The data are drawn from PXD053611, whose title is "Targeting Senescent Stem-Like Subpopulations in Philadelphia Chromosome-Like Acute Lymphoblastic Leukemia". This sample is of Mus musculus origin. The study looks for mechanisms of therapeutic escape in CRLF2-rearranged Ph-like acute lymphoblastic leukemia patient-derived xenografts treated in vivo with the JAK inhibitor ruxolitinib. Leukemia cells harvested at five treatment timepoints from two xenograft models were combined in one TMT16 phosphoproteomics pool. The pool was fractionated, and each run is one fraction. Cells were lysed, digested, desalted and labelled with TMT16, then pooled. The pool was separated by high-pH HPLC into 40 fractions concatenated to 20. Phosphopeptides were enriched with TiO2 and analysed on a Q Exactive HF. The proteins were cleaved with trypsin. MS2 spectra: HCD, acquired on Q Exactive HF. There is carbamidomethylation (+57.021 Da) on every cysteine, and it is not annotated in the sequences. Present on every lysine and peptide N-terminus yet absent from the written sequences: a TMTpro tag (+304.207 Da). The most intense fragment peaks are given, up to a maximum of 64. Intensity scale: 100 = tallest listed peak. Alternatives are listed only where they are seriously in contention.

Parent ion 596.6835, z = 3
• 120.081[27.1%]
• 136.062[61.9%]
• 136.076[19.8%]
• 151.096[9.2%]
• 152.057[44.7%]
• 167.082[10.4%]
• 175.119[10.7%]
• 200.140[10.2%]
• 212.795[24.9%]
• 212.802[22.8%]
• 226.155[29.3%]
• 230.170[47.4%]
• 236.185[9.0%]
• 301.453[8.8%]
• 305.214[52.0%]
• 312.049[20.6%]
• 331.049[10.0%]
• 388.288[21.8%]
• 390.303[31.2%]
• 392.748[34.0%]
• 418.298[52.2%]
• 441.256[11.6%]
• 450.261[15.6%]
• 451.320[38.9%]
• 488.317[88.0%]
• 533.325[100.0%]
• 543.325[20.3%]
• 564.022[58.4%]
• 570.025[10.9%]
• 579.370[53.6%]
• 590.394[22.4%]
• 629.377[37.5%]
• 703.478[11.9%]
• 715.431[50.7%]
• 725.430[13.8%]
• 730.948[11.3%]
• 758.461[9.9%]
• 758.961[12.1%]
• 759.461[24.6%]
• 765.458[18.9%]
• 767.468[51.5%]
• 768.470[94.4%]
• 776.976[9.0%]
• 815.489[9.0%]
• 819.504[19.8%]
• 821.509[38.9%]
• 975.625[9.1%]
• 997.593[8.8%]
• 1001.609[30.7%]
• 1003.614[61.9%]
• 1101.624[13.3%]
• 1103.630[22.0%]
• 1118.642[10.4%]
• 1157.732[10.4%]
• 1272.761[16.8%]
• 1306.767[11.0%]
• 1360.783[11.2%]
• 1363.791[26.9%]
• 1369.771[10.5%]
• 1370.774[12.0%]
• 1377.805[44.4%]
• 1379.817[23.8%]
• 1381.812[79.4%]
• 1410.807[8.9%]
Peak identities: 451.32 (y(1) +K), 975.63 (y(6)), 488.32 (y(6)++), 418.30 (b(1) +I), 533.33 (b(2) +D), 590.39 (y(2)-NH3), 703.48 (y(3)-NH3), 1157.73 (y(8)-H3PO4), 579.37 (y(8)-H3PO4++), 1272.76 (y(9)-H3PO4), 715.43 (b(4)-H3PO4), 390.30 (a(1)), 564.02 (parent-H3PO4+++), 305.21 (tag ion)
Proposed peptide: IDIS[Phospho]PSALRK
Probability correct: 90%
Also possible: nothing close
Modifications: phosphorylation on S4 | Calculated mass: 1787.0203 Da | Precursor error: +4.7 ppm | Share of listed intensity explained: 33% | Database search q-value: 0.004 | Protein match: Bcl-2-associated transcription factor 1 (Bclaf1, Q8K019) | Location: 653-662 | Observed mass: 1787.029 Da | Order taken from the database: I3-S4, P5-R9